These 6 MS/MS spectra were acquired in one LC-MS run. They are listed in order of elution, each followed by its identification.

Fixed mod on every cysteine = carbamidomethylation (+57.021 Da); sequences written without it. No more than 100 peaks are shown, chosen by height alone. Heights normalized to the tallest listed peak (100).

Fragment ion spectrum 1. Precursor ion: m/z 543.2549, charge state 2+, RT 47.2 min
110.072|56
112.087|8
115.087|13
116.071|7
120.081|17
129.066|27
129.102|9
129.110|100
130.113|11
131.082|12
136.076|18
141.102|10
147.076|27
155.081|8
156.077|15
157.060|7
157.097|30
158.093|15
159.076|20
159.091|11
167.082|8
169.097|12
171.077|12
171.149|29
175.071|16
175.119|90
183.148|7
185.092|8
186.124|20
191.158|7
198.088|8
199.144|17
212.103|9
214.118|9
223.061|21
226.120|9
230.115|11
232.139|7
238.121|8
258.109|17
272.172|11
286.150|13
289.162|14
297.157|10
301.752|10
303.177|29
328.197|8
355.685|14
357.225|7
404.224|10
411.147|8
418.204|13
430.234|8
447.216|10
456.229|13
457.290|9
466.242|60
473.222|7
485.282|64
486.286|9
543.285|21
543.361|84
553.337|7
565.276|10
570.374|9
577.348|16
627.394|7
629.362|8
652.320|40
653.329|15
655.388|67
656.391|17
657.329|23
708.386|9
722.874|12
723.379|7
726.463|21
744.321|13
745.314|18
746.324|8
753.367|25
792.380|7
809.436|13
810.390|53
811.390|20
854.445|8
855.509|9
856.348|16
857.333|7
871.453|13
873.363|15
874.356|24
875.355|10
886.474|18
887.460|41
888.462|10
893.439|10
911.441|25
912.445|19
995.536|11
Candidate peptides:
#1 SSTGTWYQR [0.99]
Identified fragments:
- y1, 175.119
- y2, 303.177
- y3, 466.242
- y4, 652.320
- y5, 753.367
- y6, 810.390
- y7, 911.441
- b2, 175.071
- y1-NH3, 158.093
- y2-NH3, 286.150
- y6-H2O, 792.380
- y7-H2O^2, 447.216
- b2-H2O, 157.060
- b3-H2O, 258.109
- a2, 147.076
- imm. R-NH3, 112.087
- imm. Y, 136.076
- imm. W, 159.091
- y6+i, 811.390
- y7+i, 912.445

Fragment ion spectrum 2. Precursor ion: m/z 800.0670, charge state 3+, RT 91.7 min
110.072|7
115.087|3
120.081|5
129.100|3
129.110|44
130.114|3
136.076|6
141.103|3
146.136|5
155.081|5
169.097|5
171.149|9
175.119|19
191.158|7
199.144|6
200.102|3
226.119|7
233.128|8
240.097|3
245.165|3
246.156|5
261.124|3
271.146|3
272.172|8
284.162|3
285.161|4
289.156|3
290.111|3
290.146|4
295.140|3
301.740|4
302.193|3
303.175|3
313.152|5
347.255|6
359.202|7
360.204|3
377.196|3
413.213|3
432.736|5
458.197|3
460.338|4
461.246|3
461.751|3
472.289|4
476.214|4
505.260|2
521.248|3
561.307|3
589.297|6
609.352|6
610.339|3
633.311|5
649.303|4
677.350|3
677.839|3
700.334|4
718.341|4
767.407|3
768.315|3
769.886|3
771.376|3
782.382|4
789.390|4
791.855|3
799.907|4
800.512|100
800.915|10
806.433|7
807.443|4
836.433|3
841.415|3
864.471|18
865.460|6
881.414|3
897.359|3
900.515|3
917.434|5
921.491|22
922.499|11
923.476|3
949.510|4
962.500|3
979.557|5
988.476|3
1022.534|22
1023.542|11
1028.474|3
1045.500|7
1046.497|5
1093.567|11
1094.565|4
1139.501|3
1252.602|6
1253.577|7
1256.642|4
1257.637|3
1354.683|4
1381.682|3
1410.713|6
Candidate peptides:
#1 PAGSYLEAQAGPYATGPASHISPR [0.99]
Identified fragments:
- y1, 175.119
- y2, 272.172
- y3, 359.202
- y4, 472.289
- y5, 609.352
- y7, 767.407
- y8, 864.471
- y8^2, 432.736
- y9, 921.491
- y9^2, 461.246
- y10, 1022.534
- y11, 1093.567
- y12, 1256.642
- y13^2, 677.350
- y14, 1410.713
- b2, 169.097
- b3, 226.119
- b4, 313.152
- b5, 476.214
- b6, 589.297
- b7, 718.341
- b8, 789.390
- b9, 917.434
- b10, 988.476
- b11, 1045.500
- b4-H2O, 295.140
- b5-H2O, 458.197
- b7-H2O, 700.334
- b8-H2O, 771.376
- b11-NH3, 1028.474
- a2, 141.103
- a6, 561.307
- int(GP), 155.081
- int(AQ), 200.102
- int(PY-CO), 233.128
- int(PY), 261.124
- imm. H, 110.072
- imm. Y, 136.076
- y3+i, 360.204
- y9^2+i, 461.751
- y9+i, 922.499
- y10+i, 1023.542
- b11+i, 1046.497
- y11+i, 1094.565
- y12+i, 1257.637

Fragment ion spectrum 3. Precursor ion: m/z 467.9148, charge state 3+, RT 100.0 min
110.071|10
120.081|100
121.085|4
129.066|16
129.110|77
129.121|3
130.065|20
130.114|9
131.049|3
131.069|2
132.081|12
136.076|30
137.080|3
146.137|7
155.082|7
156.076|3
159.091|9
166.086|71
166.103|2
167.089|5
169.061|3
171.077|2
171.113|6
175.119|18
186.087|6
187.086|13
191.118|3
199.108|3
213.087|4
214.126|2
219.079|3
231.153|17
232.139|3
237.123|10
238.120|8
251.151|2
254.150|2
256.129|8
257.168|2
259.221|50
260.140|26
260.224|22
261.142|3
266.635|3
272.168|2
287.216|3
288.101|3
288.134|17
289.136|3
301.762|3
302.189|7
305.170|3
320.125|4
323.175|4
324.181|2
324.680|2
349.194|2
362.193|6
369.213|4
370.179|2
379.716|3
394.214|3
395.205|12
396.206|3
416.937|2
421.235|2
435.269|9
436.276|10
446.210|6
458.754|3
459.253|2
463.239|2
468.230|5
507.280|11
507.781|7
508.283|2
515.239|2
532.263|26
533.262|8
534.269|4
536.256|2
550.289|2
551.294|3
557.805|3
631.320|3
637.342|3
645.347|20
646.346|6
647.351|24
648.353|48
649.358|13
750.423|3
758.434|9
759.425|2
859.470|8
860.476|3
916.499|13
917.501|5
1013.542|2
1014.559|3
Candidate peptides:
#1 TWTPGTLLHYGR [0.99]
Identified fragments:
- y1, 175.119
- y2, 232.139
- y3, 395.205
- y4, 532.263
- y4^2, 266.635
- y5, 645.347
- y5^2, 323.175
- y6, 758.434
- y6^2, 379.716
- y7, 859.470
- y8, 916.499
- y8^2, 458.754
- y9, 1013.542
- y9^2, 507.280
- y10^2, 557.805
- b2, 288.134
- y4-NH3, 515.239
- y7-H2O^2, 421.235
- a2, 260.140
- int(TPG-H2O), 238.120
- int(TPG), 256.129
- int(PGTL), 369.213
- imm. H, 110.071
- imm. Y, 136.076
- imm. W, 159.091
- imm. Y+i, 137.080
- a2+i, 261.142
- b2+i, 289.136
- y3+i, 396.206
- y8^2+i, 459.253
- y9^2+i, 507.781
- y9^2+2i, 508.283
- y4+i, 533.262
- y4+2i, 534.269
- y5+i, 646.346
- y7+i, 860.476
- y8+i, 917.501

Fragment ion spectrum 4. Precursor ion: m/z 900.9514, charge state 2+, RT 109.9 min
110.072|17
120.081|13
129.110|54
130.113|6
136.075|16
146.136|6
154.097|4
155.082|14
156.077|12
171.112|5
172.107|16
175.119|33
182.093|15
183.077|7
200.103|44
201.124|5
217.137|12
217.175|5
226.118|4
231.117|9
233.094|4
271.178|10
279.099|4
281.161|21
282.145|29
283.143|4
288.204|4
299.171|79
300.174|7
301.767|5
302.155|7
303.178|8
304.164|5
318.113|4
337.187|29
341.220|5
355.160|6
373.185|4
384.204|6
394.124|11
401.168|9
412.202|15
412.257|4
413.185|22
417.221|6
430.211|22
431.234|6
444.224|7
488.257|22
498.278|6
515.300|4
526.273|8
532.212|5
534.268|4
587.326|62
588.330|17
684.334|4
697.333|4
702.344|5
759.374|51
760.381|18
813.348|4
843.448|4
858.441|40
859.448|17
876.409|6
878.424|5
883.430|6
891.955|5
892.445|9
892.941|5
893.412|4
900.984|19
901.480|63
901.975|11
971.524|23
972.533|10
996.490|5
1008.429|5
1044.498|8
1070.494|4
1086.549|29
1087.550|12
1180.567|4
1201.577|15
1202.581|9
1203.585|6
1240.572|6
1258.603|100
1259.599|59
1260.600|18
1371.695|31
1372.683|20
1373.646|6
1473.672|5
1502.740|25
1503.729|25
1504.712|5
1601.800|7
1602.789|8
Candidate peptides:
#1 QAVMIGDDIVGDVGGAQR [0.99]
Identified fragments:
- y1, 175.119
- y2, 303.178
- y4, 431.234
- y5, 488.257
- y6, 587.326
- y7, 702.344
- y8, 759.374
- y9, 858.441
- y10, 971.524
- y11, 1086.549
- y12, 1201.577
- y13, 1258.603
- y14, 1371.695
- y15, 1502.740
- y16, 1601.800
- b2, 200.103
- b3, 299.171
- b4, 430.211
- y7-H2O, 684.334
- b2-H2O, 182.093
- b2-NH3, 183.077
- b3-H2O, 281.161
- b3-NH3, 282.145
- b4-H2O, 412.202
- b4-NH3, 413.185
- b5-NH3, 526.273
- b7-H2O, 697.333
- b8-NH3, 813.348
- a2, 172.107
- a3, 271.178
- parent-NH3^2, 892.445
- int(AV), 171.112
- int(VM), 231.117
- int(AVM), 302.155
- int(IGDD), 401.168
- b3+i, 300.174
- y6+i, 588.330
- y8+i, 760.381
- y9+i, 859.448
- parent-NH3^2+i, 892.941
- y10+i, 972.533
- y11+i, 1087.550
- y12+i, 1202.581
- y12+2i, 1203.585
- y13+i, 1259.599
- y13+2i, 1260.600

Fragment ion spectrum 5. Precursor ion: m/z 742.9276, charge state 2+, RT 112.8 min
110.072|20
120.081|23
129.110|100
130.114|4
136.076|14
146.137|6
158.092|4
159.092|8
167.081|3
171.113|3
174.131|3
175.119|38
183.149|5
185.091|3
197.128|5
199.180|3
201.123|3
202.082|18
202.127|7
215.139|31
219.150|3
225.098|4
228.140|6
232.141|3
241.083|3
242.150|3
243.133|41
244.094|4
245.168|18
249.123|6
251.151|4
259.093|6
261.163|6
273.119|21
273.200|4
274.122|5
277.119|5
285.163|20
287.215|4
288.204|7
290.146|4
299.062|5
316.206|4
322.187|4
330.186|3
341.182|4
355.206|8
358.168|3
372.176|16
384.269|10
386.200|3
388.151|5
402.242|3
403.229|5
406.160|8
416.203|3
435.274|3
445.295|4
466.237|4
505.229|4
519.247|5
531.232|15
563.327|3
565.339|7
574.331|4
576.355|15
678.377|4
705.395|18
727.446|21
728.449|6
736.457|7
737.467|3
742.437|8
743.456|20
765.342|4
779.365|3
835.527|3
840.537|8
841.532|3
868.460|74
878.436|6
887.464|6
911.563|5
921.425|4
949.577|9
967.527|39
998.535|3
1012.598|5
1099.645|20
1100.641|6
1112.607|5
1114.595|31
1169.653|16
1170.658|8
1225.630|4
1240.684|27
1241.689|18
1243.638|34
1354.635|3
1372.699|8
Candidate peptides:
#1 SNAISTALPLTQLR [0.90]
Identified fragments:
- y1, 175.119
- y2, 288.204
- y6, 727.446
- y7, 840.537
- y8, 911.563
- y9, 1012.598
- y10, 1099.645
- b2, 202.082
- b3, 273.119
- b4, 386.200
- y1-NH3, 158.092
- b3+i, 274.122
- y6+i, 728.449
- y10+i, 1100.641

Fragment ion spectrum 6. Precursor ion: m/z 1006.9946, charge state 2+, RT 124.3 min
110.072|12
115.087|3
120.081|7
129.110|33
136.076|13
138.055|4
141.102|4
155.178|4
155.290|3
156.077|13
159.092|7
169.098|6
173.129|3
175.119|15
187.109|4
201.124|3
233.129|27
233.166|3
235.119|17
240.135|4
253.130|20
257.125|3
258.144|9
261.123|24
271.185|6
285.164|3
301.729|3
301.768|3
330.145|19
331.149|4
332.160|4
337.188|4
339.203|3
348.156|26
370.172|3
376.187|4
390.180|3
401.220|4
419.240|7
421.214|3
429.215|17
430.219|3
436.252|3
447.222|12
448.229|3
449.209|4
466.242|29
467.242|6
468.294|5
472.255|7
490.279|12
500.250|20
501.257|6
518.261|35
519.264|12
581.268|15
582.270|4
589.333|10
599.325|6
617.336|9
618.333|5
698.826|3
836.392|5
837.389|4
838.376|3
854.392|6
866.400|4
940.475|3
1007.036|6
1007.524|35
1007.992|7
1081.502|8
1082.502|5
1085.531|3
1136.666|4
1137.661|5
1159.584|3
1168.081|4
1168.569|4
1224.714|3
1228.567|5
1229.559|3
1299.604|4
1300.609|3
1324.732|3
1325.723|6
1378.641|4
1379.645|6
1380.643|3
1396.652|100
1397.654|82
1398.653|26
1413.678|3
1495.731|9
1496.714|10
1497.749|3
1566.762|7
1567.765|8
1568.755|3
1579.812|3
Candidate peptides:
#1 PYSVAVPAFSQGLDDYGAR [0.99]
Identified fragments:
- y1, 175.119
- y4, 466.242
- y5, 581.268
- y8, 866.400
- y10, 1081.502
- y11, 1228.567
- y12, 1299.604
- y13, 1396.652
- y13^2, 698.826
- y14, 1495.731
- y15, 1566.762
- b2, 261.123
- b3, 348.156
- b4, 447.222
- b5, 518.261
- b6, 617.336
- y4-H2O, 448.229
- y4-NH3, 449.209
- y13-H2O, 1378.641
- y13-NH3, 1379.645
- b3-H2O, 330.145
- b4-H2O, 429.215
- b5-H2O, 500.250
- b6-H2O, 599.325
- a2, 233.129
- a6, 589.333
- int(PA-CO), 141.102
- int(PA), 169.098
- int(SV), 187.109
- int(SVA-H2O), 240.135
- int(SVA), 258.144
- int(AVPA), 339.203
- imm. F, 120.081
- imm. Y, 136.076
- b3-H2O+i, 331.149
- b4-H2O+i, 430.219
- y4+i, 467.242
- b5-H2O+i, 501.257
- b5+i, 519.264
- y5+i, 582.270
- y10+i, 1082.502
- y12+i, 1300.609
- y13-NH3+i, 1380.643
- y13+i, 1397.654
- y13+2i, 1398.653
- y15+i, 1567.765

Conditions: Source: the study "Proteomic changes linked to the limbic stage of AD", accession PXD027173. Sampled organism(s): Homo sapiens. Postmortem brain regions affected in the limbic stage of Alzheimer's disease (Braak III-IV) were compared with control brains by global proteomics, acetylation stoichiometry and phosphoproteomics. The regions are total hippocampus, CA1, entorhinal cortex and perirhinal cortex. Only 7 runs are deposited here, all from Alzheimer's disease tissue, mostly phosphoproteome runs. Conditions of this sample: material: brain tissue, entorhinal cortex; clinical group: Alzheimer's disease (Braak stage III-IV); extract: NAS-d3 chemical acetylation, unenriched peptides (global proteome and acetylome). Digestion: trypsin. Spectra were acquired by HCD fragmentation; the instrument was Q Exactive HF.